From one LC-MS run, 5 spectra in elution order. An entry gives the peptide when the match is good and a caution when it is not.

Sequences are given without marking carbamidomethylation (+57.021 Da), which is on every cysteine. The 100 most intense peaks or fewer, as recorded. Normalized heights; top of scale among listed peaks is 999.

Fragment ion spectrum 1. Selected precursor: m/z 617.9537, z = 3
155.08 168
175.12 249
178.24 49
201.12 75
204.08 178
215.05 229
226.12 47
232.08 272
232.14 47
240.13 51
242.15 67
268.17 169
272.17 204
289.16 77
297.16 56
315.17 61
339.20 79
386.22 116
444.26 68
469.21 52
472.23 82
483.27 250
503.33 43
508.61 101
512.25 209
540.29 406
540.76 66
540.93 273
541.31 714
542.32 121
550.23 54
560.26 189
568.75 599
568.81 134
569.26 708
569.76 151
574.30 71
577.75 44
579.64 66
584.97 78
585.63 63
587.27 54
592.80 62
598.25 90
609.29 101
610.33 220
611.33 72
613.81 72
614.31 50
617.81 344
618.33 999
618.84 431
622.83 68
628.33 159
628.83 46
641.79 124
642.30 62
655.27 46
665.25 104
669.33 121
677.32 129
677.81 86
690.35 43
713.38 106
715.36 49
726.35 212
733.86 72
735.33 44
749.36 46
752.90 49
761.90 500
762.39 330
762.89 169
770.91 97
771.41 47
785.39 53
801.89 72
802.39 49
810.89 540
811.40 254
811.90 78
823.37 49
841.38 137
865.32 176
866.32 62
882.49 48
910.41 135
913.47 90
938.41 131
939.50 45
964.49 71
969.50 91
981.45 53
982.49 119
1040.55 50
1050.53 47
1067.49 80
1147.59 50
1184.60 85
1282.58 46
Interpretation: ACPGLAGSASGSKS[Phospho]PPATR, probability 95%
Interpreted peaks: 175.12: y1; 444.26: y4; 541.31: y5; 1067.49: y10; 1282.58: y13; 641.79: y13²⁺; 677.32: y14²⁺; 733.86: y15²⁺; 810.89: y17²⁺; 540.93: y17³⁺; 232.08: b2; 610.33: y6-H3PO4; 882.49: y9-H3PO4; 1040.55: y11-H3PO4; 1184.60: y13-H3PO4; 592.80: y13-H3PO4²⁺; 628.33: y14-H3PO4²⁺; 713.38: y16-H3PO4²⁺; 761.90: y17-H3PO4²⁺; 801.89: y17-H2O²⁺; 204.08: a2; 242.15: GLA internal; 268.17: PGL internal; 339.20: PGLA internal; 542.32: y5+i; 611.33: y6-H3PO4+i; 628.83: y14-H3PO4²⁺+i; 642.30: y13²⁺+i; 802.39: y17-H2O²⁺+i; 811.40: y17²⁺+i; 811.90: y17²⁺+2i

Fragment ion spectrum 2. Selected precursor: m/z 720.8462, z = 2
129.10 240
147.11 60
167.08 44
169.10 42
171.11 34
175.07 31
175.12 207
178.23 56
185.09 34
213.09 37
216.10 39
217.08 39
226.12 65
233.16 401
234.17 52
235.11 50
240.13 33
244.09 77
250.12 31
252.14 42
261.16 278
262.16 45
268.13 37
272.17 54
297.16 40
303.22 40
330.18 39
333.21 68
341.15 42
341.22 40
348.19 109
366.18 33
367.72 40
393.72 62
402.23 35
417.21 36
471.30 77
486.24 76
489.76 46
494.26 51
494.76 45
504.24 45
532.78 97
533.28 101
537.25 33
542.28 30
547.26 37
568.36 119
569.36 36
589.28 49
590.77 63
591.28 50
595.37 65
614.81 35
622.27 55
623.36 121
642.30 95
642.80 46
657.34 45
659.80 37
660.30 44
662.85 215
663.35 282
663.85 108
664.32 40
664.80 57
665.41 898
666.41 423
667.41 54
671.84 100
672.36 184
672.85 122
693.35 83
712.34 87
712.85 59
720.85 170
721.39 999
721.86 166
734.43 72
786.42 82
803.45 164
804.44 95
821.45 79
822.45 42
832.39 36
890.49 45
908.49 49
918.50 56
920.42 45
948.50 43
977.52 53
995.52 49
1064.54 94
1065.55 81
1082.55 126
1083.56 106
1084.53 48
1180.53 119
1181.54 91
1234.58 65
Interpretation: LFSSSSS[Phospho]PPPAKR, probability 99%
Interpreted peaks: 175.12: y1; 303.22: y2; 471.30: y4; 568.36: y5; 665.41: y6; 333.21: y6²⁺; 547.26: y10²⁺; 1180.53: y11; 590.77: y11²⁺; 261.16: b2; 348.19: b3; 734.43: y7-H3PO4; 367.72: y7-H3PO4²⁺; 821.45: y8-H3PO4; 908.49: y9-H3PO4; 995.52: y10-H3PO4; 1082.55: y11-H3PO4; 330.18: b3-H2O; 417.21: b4-H2O; 504.24: b5-H2O; 233.16: a2; 712.34: precursor-NH3²⁺; 720.85: precursor²⁺; 169.10: PA internal; 175.07: SS internal; 235.11: FS internal; 234.17: a2+i; 262.16: b2+i; 569.36: y5+i; 591.28: y11²⁺+i; 666.41: y6+i; 712.85: precursor-NH3²⁺+i; 822.45: y8-H3PO4+i; 1083.56: y11-H3PO4+i; 1181.54: y11+i

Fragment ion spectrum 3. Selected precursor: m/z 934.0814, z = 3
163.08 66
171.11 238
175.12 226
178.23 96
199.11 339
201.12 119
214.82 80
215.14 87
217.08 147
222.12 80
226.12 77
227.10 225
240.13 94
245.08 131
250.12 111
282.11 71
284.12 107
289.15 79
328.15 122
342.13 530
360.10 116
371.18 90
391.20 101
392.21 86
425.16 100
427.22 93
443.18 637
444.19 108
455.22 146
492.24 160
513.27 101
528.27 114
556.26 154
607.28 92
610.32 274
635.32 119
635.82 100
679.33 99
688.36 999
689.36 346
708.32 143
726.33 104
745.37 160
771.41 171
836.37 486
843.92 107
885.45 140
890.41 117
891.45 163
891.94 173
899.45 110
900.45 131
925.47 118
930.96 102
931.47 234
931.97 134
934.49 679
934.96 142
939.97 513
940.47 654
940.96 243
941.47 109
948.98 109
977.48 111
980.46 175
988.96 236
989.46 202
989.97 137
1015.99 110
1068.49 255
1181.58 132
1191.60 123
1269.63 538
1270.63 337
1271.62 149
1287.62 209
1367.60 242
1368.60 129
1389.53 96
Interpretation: TPEDIST[Phospho]PPEGTKPCLQT[Phospho]PVTSER, probability 80%; or TPEDIS[Phospho]TPPEGTKPCLQT[Phospho]PVTSER, probability 15%
Interpreted peaks under the best match: 175.12: y1; 391.20: y3; 492.24: y4; 688.36: y6; 1367.60: y11; 988.96: y17²⁺; 199.11: b2; 328.15: b3; 443.18: b4; 556.26: b5; 771.41: y7-H3PO4; 899.45: y8-H3PO4; 1269.63: y11-H3PO4; 635.32: y11-H3PO4²⁺; 891.45: y16-H3PO4²⁺; 939.97: y17-H3PO4²⁺; 980.46: y17-NH3²⁺; 425.16: b4-H2O; 726.33: b7-H3PO4; 171.11: a2; 528.27: a5; 201.12: IS internal; 217.08: SE internal; 227.10: PE internal; 245.08: ED internal; 284.12: PEG internal; 342.13: PED internal; 455.22: PEDI internal; 513.27: PEGTK internal; 610.32: PPEGTK internal; 444.19: b4+i; 635.82: y11-H3PO4²⁺+i; 689.36: y6+i; 891.94: y16-H3PO4²⁺+i; 940.47: y17-H3PO4²⁺+i; 989.46: y17²⁺+i; 989.97: y17²⁺+2i; 1270.63: y11-H3PO4+i; 1368.60: y11+i

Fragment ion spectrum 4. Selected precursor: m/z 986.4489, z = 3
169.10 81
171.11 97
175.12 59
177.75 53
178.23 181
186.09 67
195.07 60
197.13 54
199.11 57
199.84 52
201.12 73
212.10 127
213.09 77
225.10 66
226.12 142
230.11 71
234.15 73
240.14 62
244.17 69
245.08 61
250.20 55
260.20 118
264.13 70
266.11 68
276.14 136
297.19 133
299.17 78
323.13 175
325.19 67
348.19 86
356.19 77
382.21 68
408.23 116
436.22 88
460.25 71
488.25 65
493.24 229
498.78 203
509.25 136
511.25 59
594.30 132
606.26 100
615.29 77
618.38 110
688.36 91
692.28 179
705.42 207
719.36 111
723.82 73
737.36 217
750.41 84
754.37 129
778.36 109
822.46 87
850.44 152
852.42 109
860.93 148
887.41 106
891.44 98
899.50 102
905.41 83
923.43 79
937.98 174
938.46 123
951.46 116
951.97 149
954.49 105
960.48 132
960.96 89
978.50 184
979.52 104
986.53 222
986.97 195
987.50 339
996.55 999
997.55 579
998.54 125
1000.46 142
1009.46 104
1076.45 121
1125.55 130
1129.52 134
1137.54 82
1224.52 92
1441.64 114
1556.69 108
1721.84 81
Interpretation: GLQGPGLGYPTS[Phospho]S[Phospho]TEDLQPGHSSASLIK, probability 10%; or GLQGPGLGY[Phospho]PTSS[Phospho]TEDLQPGHSSASLIK, probability 10%; or GLQGPGLGY[Phospho]PTS[Phospho]STEDLQPGHSSASLIK, probability 10%; or GLQGPGLGY[Phospho]PTSST[Phospho]EDLQPGHSSASLIK, probability 10%
Interpreted peaks under the best match: 260.20: y2; 618.38: y6; 705.42: y7; 899.50: y9; 996.55: y10; 498.78: y10²⁺; 171.11: b2; 299.17: b3; 356.19: b4; 979.52: y10-NH3; 1441.64: y27-H2O²⁺; 436.22: b5-NH3; 493.24: b6-NH3; 212.10: GPG internal; 325.19: GPGL internal; 488.25: PGLGY internal; 997.55: y10+i; 998.54: y10+2i

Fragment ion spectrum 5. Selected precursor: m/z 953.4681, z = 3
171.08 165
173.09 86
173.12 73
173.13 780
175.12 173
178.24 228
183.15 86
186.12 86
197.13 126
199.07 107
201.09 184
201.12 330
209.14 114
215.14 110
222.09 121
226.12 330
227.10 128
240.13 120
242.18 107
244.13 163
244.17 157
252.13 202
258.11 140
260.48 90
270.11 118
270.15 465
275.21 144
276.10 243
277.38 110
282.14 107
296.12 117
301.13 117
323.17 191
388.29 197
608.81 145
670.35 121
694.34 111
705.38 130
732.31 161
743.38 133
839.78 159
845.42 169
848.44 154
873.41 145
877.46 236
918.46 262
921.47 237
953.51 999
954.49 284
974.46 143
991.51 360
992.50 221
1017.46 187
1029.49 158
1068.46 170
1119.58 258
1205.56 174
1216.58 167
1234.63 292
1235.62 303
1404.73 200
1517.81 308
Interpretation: SLSTSGES[Phospho]LYHVLGLDKNATSDDIKK, probability 25%; or SLS[Phospho]TSGESLYHVLGLDKNATSDDIKK, probability 20%; or SLSTSGESLY[Phospho]HVLGLDKNATSDDIKK, probability 20%; or SLSTS[Phospho]GESLYHVLGLDKNATSDDIKK, probability 15%
Interpreted peaks under the best match: 275.21: y2; 388.29: y3; 705.38: y6; 877.46: y8; 991.51: y9; 1119.58: y10; 1234.63: y11; 1404.73: y13; 1517.81: y14; 1235.62: y22²⁺; 201.12: b2; 974.46: y9-NH3; 608.81: y11-H2O²⁺; 270.15: b3-H2O; 173.13: a2

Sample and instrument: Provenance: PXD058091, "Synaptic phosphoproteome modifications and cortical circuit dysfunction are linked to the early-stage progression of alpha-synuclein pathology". Organism: Mus musculus. Mice were injected in the cortex or striatum with mouse alpha-synuclein preformed fibrils (PFFs) or monomeric alpha-synuclein as control to model early synucleinopathy. Phosphoproteomics of sensorimotor cortex homogenates 3 months post-injection compares PFF- versus monomer-injected animals for each injection site. Sample conditions: strain: C57; material: sensorimotor cortex homogenate; treatment: monomeric alpha-synuclein (control); time: 3 months post-injection; extract: phosphopeptide enrichment (PolyMAC). Proteolysis: trypsin. Instrument = Orbitrap Fusion Lumos; fragmentation = HCD.